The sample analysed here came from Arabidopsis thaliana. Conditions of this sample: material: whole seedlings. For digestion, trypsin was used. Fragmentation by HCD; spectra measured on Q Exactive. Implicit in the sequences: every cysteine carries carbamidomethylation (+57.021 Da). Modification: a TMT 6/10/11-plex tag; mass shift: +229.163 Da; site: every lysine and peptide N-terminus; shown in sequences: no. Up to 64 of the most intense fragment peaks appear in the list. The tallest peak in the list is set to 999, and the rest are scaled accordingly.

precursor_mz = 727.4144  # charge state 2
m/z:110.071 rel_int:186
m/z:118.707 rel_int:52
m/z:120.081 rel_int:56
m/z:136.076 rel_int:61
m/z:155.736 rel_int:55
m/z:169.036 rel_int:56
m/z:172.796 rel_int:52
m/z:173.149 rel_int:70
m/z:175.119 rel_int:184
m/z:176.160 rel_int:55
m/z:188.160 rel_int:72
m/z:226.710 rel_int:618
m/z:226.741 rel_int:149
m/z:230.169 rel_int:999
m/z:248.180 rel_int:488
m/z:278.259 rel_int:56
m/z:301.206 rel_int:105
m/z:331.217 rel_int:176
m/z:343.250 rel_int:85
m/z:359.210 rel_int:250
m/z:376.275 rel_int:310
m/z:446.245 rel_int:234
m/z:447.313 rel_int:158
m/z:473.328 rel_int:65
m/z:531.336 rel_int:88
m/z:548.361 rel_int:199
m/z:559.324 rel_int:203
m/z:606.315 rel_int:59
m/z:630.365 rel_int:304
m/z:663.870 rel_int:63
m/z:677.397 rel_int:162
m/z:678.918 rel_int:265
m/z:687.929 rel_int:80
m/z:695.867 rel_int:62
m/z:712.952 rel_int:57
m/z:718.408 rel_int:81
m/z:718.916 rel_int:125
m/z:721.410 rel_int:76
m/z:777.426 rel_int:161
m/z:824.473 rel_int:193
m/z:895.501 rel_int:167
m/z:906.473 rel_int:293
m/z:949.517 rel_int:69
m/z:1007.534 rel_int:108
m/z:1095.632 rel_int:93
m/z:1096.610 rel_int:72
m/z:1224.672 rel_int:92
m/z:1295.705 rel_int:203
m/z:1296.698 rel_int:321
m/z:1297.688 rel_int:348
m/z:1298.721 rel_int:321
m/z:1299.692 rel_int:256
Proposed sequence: ESLAFETAK
Match confidence: 0.99
Elemental formula: C60[13C]8H110N12[15N]2O20
Share of listed intensity explained: 48%
Residues whose order the peaks leave open: none
Annotation:
m/z:110.071 rel_int:186 assignment:?
m/z:118.707 rel_int:52 assignment:?
m/z:120.081 rel_int:56 assignment:F immonium
m/z:136.076 rel_int:61 assignment:?
m/z:155.736 rel_int:55 assignment:?
m/z:169.036 rel_int:56 assignment:?
m/z:172.796 rel_int:52 assignment:?
m/z:173.149 rel_int:70 assignment:?
m/z:175.119 rel_int:184 assignment:?
m/z:176.160 rel_int:55 assignment:?
m/z:188.160 rel_int:72 assignment:?
m/z:226.710 rel_int:618 assignment:?
m/z:226.741 rel_int:149 assignment:?
m/z:230.169 rel_int:999 assignment:tag ion
m/z:248.180 rel_int:488 assignment:?
m/z:278.259 rel_int:56 assignment:?
m/z:301.206 rel_int:105 assignment:?
m/z:331.217 rel_int:176 assignment:a(1)
m/z:343.250 rel_int:85 assignment:?
m/z:359.210 rel_int:250 assignment:b(1)
m/z:376.275 rel_int:310 assignment:y(1)
m/z:446.245 rel_int:234 assignment:b(2)
m/z:447.313 rel_int:158 assignment:y(2)
m/z:473.328 rel_int:65 assignment:?
m/z:531.336 rel_int:88 assignment:a(3)
m/z:548.361 rel_int:199 assignment:y(3)
m/z:559.324 rel_int:203 assignment:b(3)
m/z:606.315 rel_int:59 assignment:?
m/z:630.365 rel_int:304 assignment:b(4)
m/z:663.870 rel_int:63 assignment:?
m/z:677.397 rel_int:162 assignment:y(4)
m/z:678.918 rel_int:265 assignment:?
m/z:687.929 rel_int:80 assignment:?
m/z:695.867 rel_int:62 assignment:?
m/z:712.952 rel_int:57 assignment:?
m/z:718.408 rel_int:81 assignment:precursor-H2O(2+)
m/z:718.916 rel_int:125 assignment:precursor-NH3(2+)
m/z:721.410 rel_int:76 assignment:?
m/z:777.426 rel_int:161 assignment:b(5)
m/z:824.473 rel_int:193 assignment:y(5)
m/z:895.501 rel_int:167 assignment:y(6)
m/z:906.473 rel_int:293 assignment:b(6)
m/z:949.517 rel_int:69 assignment:?
m/z:1007.534 rel_int:108 assignment:b(7)
m/z:1095.632 rel_int:93 assignment:y(8)
m/z:1096.610 rel_int:72 assignment:?
m/z:1224.672 rel_int:92 assignment:?
m/z:1295.705 rel_int:203 assignment:?
m/z:1296.698 rel_int:321 assignment:?
m/z:1297.688 rel_int:348 assignment:?
m/z:1298.721 rel_int:321 assignment:?
m/z:1299.692 rel_int:256 assignment:?